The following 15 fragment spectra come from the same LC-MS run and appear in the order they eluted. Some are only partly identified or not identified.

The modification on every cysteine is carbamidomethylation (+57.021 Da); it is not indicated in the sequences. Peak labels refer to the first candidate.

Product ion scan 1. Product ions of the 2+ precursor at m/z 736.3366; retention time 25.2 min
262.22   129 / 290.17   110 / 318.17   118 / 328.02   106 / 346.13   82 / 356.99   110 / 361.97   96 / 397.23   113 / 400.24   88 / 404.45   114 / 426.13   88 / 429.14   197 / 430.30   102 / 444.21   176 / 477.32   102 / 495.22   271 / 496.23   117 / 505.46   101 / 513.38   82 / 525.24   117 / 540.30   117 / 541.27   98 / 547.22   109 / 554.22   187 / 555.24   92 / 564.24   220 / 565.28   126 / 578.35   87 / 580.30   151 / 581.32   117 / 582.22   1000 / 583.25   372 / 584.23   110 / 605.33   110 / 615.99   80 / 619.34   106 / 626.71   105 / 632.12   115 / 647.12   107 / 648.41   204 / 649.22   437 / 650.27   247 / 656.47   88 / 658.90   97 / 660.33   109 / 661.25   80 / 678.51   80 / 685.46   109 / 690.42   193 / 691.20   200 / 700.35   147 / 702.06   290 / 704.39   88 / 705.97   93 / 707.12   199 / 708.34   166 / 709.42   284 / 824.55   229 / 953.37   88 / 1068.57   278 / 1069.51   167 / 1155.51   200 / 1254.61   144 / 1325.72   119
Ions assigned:
| m/z | ion |
|---|---|
| 404.45 | y4 |
| 648.41 | y6 |
| 580.30 | b5 |
| 709.42 | b6 |
| 824.55 | b7 |
| 953.37 | b8 |
| 1068.57 | b9 |
| 1155.51 | b10 |
| 1254.61 | b11 |
| 1325.72 | b12 |
| 649.22 | y12-H2O²⁺ |
| 1069.51 | b9 M+1 |
Peptide: RPNPS[+27.9949]EDEDSVAK
Confidence: 0.65
Next best: [+27.9949]-RPNPSEDEDSVAK (0.10)
Localization is not certain.

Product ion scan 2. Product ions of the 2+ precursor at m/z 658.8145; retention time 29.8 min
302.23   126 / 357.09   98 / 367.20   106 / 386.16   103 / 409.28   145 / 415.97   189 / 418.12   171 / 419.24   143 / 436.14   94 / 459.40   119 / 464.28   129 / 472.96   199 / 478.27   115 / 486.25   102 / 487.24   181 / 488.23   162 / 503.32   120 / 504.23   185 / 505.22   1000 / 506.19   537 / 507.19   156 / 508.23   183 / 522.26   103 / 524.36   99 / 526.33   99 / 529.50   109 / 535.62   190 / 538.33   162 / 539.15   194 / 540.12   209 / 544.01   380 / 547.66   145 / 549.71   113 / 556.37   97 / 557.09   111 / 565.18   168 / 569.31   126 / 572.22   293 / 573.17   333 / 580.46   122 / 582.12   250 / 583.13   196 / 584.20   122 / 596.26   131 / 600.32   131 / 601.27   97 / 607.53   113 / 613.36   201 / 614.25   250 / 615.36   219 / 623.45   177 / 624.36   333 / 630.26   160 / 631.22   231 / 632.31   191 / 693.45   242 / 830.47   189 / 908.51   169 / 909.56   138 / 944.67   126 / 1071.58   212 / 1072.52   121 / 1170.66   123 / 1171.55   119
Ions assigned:
| m/z | ion |
|---|---|
| 409.28 | y3 |
| 522.26 | y4 |
| 693.45 | y6 |
| 830.47 | y7 |
| 415.97 | y7²⁺ |
| 944.67 | y8 |
| 472.96 | y8²⁺ |
| 544.01 | y10²⁺ |
| 302.23 | b3 |
| 487.24 | b5 |
| 624.36 | b6 |
| 908.51 | b9 |
| 1071.58 | b10 |
| 1170.66 | b11 |
| 1072.52 | b10 M+1 |
Peptide: [+27.9949]-SDAANHNGLYVK
Confidence: 0.65
Next best: S[+27.9949]DAANHNGLYVK (0.20)
Localization is not certain.

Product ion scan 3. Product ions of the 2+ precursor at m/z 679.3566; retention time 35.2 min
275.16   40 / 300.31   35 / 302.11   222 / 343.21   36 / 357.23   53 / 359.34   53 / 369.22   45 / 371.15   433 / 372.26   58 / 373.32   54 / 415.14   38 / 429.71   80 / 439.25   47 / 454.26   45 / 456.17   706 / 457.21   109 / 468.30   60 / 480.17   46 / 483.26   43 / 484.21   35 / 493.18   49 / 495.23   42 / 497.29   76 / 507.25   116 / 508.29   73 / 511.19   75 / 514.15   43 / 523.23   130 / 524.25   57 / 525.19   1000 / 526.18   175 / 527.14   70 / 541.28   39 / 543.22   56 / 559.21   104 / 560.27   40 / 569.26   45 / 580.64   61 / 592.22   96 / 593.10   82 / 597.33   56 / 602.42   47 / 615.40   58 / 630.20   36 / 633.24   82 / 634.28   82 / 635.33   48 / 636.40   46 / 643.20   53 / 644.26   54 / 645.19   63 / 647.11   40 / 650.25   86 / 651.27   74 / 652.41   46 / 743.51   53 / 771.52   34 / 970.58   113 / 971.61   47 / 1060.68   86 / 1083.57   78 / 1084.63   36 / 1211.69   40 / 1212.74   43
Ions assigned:
| m/z | ion |
|---|---|
| 275.16 | y2 |
| 1060.68 | y9 |
| 615.40 | b6 |
| 771.52 | b7 |
| 970.58 | b9 |
| 1083.57 | b10 |
| 1211.69 | b11 |
| 597.33 | b6-H2O |
| 357.23 | a4 |
| 971.61 | b9 M+1 |
| 1084.63 | b10 M+1 |
Peptide: [+27.9949]-GIVSDDRAQLQK
Confidence: 0.80

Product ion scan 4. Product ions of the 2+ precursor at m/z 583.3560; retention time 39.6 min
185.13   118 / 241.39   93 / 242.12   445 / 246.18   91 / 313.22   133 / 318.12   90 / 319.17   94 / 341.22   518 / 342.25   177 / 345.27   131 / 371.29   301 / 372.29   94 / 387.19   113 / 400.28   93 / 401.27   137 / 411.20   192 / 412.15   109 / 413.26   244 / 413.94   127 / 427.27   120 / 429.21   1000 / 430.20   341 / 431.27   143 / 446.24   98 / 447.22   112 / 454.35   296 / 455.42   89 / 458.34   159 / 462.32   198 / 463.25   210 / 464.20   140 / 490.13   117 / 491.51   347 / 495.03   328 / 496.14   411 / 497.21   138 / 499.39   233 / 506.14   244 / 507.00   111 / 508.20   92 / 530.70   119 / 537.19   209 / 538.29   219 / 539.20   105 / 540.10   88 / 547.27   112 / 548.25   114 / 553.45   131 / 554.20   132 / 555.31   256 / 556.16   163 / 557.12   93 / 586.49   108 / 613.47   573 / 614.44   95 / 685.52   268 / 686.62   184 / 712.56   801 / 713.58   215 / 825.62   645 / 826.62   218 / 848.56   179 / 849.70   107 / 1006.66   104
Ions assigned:
| m/z | ion |
|---|---|
| 371.29 | y3 |
| 499.39 | y4 |
| 613.47 | y5 |
| 712.56 | y6 |
| 825.62 | y7 |
| 491.51 | y9²⁺ |
| 185.13 | b2 |
| 242.12 | b3 |
| 341.22 | b4 |
| 454.35 | b5 |
| 553.45 | b6 |
| 313.22 | a4 |
| 372.29 | y3 M+1 |
| 455.42 | b5 M+1 |
| 614.44 | y5 M+1 |
| 713.58 | y6 M+1 |
| 826.62 | y7 M+1 |
Peptide: [+27.9949]-GVGVIVNKPVR
Confidence: 0.85
Modifications: formylation on the N-terminus; Cleavages seen: 7 of 10

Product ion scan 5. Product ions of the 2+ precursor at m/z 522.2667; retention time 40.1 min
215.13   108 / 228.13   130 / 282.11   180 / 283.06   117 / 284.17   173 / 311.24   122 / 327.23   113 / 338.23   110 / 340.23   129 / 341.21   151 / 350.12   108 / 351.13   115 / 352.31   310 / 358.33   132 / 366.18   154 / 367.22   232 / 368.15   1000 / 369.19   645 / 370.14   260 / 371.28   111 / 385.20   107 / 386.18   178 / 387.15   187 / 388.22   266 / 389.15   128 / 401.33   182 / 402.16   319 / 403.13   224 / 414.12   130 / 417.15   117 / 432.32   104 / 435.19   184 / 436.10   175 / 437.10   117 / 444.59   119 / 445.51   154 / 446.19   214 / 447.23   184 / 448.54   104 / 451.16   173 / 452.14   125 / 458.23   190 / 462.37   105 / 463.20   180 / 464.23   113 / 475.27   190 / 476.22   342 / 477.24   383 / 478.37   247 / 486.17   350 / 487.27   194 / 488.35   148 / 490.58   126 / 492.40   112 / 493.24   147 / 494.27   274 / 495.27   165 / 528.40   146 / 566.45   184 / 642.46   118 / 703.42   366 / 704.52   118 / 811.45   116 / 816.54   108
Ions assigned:
| m/z | ion |
|---|---|
| 338.23 | y2 |
| 566.45 | y4 |
| 703.42 | y5 |
| 352.31 | y5²⁺ |
| 816.54 | y6 |
| 228.13 | b2 |
| 341.21 | b3 |
| 704.52 | y5 M+1 |
Peptide: [+27.9949]-AQIHDIYR
Confidence: 0.35

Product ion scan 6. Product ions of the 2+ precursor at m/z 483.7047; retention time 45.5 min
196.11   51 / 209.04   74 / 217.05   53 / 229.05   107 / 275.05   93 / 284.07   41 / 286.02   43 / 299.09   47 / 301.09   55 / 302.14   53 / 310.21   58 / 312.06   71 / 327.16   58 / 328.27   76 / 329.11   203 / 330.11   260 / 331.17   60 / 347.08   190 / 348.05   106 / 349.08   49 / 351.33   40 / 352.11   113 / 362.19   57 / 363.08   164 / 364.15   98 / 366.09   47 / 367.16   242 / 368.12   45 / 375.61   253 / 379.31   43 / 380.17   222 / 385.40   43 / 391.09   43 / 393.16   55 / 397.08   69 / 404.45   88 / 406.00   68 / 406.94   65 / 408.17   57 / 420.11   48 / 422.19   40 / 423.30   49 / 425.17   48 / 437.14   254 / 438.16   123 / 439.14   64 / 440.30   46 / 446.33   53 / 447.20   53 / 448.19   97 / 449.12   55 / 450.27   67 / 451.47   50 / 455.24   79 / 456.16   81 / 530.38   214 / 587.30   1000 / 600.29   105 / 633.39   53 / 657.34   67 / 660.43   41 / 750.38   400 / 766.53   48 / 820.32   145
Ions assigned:
| m/z | ion |
|---|---|
| 310.21 | y2 |
| 367.16 | y3 |
| 530.38 | y4 |
| 587.30 | y5 |
| 750.38 | y6 |
| 375.61 | y6²⁺ |
| 217.05 | b2 |
| 380.17 | b3 |
| 437.14 | b4 |
| 600.29 | b5 |
| 657.34 | b6 |
| 820.32 | b7 |
| 362.19 | b3-H2O |
| 363.08 | b3-NH3 |
| 352.11 | a3 |
| 368.12 | y3 M+1 |
Peptide: [+27.9949]-GMYGYGYK
Confidence: 0.85
Modifications: formylation on the N-terminus; Cleavages seen: 6 of 7

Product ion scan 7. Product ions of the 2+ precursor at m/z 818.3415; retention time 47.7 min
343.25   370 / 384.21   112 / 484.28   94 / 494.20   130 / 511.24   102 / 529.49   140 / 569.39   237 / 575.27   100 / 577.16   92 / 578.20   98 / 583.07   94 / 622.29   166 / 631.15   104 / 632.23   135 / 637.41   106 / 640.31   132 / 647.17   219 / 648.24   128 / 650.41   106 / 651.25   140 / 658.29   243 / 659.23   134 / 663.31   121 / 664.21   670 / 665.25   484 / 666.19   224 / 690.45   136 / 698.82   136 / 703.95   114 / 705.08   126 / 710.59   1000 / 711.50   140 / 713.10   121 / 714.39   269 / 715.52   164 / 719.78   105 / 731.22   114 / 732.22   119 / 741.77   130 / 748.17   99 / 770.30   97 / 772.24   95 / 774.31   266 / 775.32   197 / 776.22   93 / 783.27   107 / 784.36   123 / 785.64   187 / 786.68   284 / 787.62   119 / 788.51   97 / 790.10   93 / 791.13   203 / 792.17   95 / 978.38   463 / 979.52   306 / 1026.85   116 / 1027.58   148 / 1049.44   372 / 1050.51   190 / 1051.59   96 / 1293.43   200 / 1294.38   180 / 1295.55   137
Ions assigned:
| m/z | ion |
|---|---|
| 343.25 | y3 |
| 978.38 | y8 |
| 1049.44 | y9 |
| 710.59 | y12²⁺ |
| 1293.43 | b11 |
| 640.31 | b6-H2O or y6-H2O |
| 658.29 | b6 or y6 |
| 979.52 | y8 M+1 |
| 1050.51 | y9 M+1 |
| 1294.38 | b11 M+1 |
Peptide: S[+27.9949]TPSWACCEGEPVK
Confidence: 0.15
Next best: [+27.9949]-STPSWACCEGEPVK (0.10); ST[+27.9949]PSWACCEGEPVK (0.10)
Localization is not certain.

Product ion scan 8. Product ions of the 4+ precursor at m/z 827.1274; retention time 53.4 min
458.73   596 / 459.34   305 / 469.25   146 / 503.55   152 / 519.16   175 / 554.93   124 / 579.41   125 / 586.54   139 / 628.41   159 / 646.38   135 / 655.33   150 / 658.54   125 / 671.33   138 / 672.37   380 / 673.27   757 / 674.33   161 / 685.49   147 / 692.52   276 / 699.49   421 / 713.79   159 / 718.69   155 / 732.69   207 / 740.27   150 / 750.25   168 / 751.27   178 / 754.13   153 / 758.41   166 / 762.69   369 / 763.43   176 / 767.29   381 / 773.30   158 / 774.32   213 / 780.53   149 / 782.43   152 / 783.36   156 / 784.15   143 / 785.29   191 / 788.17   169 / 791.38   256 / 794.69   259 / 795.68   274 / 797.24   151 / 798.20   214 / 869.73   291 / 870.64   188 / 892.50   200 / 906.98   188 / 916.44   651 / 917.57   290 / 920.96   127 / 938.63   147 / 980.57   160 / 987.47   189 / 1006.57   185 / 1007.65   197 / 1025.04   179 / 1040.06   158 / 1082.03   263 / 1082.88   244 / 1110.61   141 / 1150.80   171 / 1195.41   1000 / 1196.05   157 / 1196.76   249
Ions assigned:
| m/z | ion |
|---|---|
| 762.69 | y7 |
| 916.44 | y9 |
| 1150.80 | y21²⁺ |
| 699.49 | b6 |
| 1006.57 | b9 |
| 1025.04 | b18²⁺ |
| 1195.41 | b21²⁺ |
| 917.57 | y9 M+1 |
Peptide: NHVGYQPPLPESEVKEQ[+0.9840]DDPEPGESAGENR
Confidence: 0.35
Next best: NHVGYQPPLPESEVKEQDDPEPGESAGENR via the M+1 peak (0.15)
A deamidated peptide is hard to tell from a heavier isotope of the unmodified one.

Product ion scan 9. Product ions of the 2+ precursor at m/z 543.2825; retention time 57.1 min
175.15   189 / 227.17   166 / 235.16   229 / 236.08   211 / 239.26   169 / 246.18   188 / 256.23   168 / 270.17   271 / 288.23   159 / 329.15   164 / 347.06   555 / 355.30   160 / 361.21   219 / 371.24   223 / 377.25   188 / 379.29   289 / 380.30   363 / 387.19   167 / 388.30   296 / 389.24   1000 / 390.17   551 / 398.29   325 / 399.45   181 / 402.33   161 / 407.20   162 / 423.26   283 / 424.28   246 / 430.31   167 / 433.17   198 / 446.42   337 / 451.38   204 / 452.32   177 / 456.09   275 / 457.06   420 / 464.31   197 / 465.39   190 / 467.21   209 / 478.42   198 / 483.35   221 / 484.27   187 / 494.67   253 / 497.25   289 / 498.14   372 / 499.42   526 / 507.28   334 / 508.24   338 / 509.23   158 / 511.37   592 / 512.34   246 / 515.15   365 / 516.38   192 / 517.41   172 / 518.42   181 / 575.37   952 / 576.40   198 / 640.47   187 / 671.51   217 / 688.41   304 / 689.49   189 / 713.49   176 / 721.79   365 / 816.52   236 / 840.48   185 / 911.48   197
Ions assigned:
| m/z | ion |
|---|---|
| 175.15 | y1 |
| 246.18 | y2 |
| 446.42 | y4 |
| 575.37 | y5 |
| 288.23 | y5²⁺ |
| 688.41 | y6 |
| 816.52 | y7 |
| 270.17 | b2 |
| 398.29 | b3 |
| 511.37 | b4 |
| 640.47 | b5 |
| 840.48 | b7 |
| 911.48 | b8 |
| 380.30 | b3-H2O |
| 512.34 | b4 M+1 |
| 576.40 | y5 M+1 |
Peptide: [+27.9949]-LQQLEEAAR
Confidence: 0.90
Modifications: formylation on the N-terminus; Cleavages seen: 6 of 8

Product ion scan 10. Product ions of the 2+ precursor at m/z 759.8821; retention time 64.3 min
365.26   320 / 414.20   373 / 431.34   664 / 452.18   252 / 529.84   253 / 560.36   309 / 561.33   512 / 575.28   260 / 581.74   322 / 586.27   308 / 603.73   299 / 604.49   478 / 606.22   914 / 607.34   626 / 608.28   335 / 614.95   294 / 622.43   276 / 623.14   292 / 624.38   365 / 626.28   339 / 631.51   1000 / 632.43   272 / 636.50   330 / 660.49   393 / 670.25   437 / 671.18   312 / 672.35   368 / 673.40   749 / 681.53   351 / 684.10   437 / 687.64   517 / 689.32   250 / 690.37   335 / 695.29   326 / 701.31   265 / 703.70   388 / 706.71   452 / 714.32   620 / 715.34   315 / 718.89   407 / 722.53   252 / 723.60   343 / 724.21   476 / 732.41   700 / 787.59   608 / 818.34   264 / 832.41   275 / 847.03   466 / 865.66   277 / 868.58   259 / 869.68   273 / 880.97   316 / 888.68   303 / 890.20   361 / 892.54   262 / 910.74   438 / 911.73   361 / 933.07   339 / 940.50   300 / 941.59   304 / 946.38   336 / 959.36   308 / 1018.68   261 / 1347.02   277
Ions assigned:
| m/z | ion |
|---|---|
| 431.34 | y4 |
| 560.36 | y5 |
| 631.51 | y6 |
| 732.41 | y7 |
| 1347.02 | y13 |
| 787.59 | b8 |
| 888.68 | b9 |
| 632.43 | y6 M+1 |
Peptide: [+27.9949]-GSALVTMVTAEGAQR
Confidence: 0.20
Next best: GS[+27.9949]ALVTMVTAEGAQR (0.10); GSALVT[+27.9949]MVTAEGAQR (0.05)
Localization is not certain.

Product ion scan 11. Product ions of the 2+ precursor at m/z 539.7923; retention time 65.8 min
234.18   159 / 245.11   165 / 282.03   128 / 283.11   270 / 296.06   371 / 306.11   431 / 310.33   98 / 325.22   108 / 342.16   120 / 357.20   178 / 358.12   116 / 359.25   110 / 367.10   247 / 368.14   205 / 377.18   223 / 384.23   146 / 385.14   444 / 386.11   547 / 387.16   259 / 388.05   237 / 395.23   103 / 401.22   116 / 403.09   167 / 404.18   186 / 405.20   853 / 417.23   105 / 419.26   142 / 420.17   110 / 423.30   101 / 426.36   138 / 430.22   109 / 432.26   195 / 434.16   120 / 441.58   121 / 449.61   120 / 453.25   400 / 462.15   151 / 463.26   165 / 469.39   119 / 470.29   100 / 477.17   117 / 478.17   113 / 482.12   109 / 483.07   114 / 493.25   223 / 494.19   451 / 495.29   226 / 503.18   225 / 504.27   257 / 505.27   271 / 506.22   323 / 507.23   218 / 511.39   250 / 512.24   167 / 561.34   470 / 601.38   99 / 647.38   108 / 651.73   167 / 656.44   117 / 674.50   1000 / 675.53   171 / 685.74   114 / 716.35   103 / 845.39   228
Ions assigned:
| m/z | ion |
|---|---|
| 234.18 | y2 |
| 432.26 | y4 |
| 561.34 | y5 |
| 674.50 | y6 |
| 306.11 | b2 |
| 405.20 | b3 |
| 647.38 | b5 |
| 845.39 | b7 |
| 656.44 | y6-H2O |
| 377.18 | a3 |
| 675.53 | y6 M+1 |
Peptide: [+27.9949]-YNVLEVVSK
Confidence: 0.85
Modifications: formylation on the N-terminus; Cleavages seen: 5 of 8

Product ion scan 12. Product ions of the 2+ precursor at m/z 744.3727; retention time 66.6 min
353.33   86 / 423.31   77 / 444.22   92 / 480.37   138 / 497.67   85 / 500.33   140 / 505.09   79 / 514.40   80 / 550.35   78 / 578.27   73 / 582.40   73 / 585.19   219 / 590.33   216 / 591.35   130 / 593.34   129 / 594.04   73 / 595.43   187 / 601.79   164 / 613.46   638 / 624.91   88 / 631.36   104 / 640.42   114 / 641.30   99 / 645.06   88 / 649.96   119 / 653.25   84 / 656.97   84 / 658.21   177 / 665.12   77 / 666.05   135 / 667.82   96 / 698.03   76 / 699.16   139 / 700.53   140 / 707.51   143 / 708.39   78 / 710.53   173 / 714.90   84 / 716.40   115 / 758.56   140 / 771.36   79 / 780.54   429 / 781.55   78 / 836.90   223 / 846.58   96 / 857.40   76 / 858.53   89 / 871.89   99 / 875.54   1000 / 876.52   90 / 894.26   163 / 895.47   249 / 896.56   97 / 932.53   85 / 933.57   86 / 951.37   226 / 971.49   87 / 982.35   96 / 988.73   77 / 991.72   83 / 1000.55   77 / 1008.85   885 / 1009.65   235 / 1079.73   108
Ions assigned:
| m/z | ion |
|---|---|
| 480.37 | y4 |
| 593.34 | y5 |
| 707.51 | y6 |
| 875.54 | y8 |
| 988.73 | y9 |
| 500.33 | b4 |
| 613.46 | b5 |
| 710.53 | b6 |
| 781.55 | b7 |
| 1008.85 | b9 |
| 1079.73 | b10 |
| 857.40 | y8-H2O |
| 858.53 | y8-NH3 |
| 353.33 | b3-H2O |
| 595.43 | b5-H2O |
| 708.39 | y6 M+1 |
| 876.52 | y8 M+1 |
Peptide: QIEELPANIADQF
Confidence: 0.98
Modifications: none; Cleavages seen: 7 of 12

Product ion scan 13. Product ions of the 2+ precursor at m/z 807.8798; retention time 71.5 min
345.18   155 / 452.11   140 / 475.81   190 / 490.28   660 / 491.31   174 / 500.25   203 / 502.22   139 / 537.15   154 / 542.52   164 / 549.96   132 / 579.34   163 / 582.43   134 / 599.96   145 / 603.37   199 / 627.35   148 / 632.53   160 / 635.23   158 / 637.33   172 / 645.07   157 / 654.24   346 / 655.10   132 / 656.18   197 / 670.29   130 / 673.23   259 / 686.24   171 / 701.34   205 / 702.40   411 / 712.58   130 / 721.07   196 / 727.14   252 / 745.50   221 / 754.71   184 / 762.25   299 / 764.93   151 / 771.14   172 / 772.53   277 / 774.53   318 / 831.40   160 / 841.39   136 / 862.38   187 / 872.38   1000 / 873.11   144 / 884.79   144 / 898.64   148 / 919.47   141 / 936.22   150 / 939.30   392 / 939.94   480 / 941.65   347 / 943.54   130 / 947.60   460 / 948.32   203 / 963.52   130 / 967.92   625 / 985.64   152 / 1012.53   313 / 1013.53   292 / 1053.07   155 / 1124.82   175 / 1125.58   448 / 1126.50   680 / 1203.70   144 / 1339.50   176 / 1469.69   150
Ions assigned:
| m/z | ion |
|---|---|
| 490.28 | y4 |
| 603.37 | y5 |
| 702.40 | y6 |
| 831.40 | y7 |
| 345.18 | b4 |
| 1012.53 | b9 |
| 1125.58 | b10 |
| 1339.50 | b12 |
| 637.33 | b6-H2O |
| 627.35 | a6 |
| 491.31 | y4 M+1 |
Peptide: [+27.9949]-TASGFYEEVLDVEK
Confidence: 0.80
Next best: TAS[+27.9949]GFYEEVLDVEK (0.05)
Localization is not certain.

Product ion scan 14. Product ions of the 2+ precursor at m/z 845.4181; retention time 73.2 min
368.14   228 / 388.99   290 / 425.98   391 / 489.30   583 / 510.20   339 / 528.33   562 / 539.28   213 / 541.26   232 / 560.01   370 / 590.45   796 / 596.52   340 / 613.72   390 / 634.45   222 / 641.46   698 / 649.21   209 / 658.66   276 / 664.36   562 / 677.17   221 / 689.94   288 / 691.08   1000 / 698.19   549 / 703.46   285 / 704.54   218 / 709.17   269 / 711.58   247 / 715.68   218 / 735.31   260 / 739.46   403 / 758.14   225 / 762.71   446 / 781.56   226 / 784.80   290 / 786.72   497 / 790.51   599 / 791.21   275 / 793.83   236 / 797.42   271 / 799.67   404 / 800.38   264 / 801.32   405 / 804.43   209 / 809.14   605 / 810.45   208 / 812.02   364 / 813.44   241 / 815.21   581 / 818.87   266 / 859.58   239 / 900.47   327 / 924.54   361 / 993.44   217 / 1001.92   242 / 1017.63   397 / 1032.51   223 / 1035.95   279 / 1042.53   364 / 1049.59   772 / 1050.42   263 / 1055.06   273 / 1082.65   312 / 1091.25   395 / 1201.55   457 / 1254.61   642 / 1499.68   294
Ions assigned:
| m/z | ion |
|---|---|
| 489.30 | y4 |
| 590.45 | y5 |
| 703.46 | y6 |
| 790.51 | y7 |
| 1049.59 | y10 |
| 739.46 | y14²⁺ |
| 528.33 | b5 |
| 641.46 | b6 |
| 813.44 | b8 |
| 900.47 | b9 |
| 1201.55 | b12 |
| 859.58 | y8-H2O |
| 1032.51 | y10-NH3 |
| 1082.65 | b11-H2O |
| 1050.42 | y10 M+1 |
Peptide: [+27.9949]-ALDSLLGDSSLTADQR
Confidence: 0.80

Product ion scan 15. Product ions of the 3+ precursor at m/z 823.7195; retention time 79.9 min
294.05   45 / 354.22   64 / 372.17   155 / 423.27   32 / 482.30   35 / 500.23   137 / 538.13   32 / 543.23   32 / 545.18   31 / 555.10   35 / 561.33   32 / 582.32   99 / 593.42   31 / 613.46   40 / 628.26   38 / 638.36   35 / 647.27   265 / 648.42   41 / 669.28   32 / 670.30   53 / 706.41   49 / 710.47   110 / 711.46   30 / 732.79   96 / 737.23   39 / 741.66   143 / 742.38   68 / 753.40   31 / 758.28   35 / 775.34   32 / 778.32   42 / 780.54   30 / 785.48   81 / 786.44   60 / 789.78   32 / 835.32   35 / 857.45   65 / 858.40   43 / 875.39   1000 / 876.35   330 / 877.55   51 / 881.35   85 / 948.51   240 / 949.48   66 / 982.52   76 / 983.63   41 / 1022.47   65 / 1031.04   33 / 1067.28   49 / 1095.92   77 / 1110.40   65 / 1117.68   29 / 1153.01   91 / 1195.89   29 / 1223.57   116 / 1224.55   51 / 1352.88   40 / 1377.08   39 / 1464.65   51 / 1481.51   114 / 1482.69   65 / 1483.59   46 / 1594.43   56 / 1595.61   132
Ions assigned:
| m/z | ion |
|---|---|
| 294.05 | y2 |
| 593.42 | y5 |
| 778.32 | y7 |
| 875.39 | y8 |
| 1117.68 | y10 |
| 372.17 | b3 |
| 500.23 | b4 |
| 647.27 | b5 |
| 881.35 | b7 |
| 982.52 | b8 |
| 1110.40 | b9 |
| 1223.57 | b10 |
| 1481.51 | b12 |
| 741.66 | b12²⁺ |
| 1031.04 | b18²⁺ |
| 1153.01 | b20²⁺ |
| 857.45 | y8-H2O |
| 354.22 | b3-H2O |
| 1464.65 | b12-NH3 |
| 732.79 | b12-H2O²⁺ or b12-NH3²⁺ |
| 648.42 | b5 M+1 |
| 876.35 | y8 M+1 |
| 983.63 | b8 M+1 |
| 1224.55 | b10 M+1 |
| 1482.69 | b12 M+1 |
Peptide: [+27.9949]-DVEQFYATQIEELPANIADQF
Confidence: 0.90
Modifications: formylation on the N-terminus; Cleavages seen: 15 of 20

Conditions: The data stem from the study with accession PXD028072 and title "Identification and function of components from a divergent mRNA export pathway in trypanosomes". The sample derives from Trypanosoma cruzi Dm28c. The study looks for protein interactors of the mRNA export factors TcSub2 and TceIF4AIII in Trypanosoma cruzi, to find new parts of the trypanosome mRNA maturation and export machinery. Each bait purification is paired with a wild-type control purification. Recorded for this sample: strain: Dm28c; treatment: pull-down bait TceIF4AIII. The digest was prepared with trypsin. The mass spectrometer used for acquisition was LTQ Orbitrap XL ETD. Fragments were measured at unit resolution, so match them within 0.5 m/z.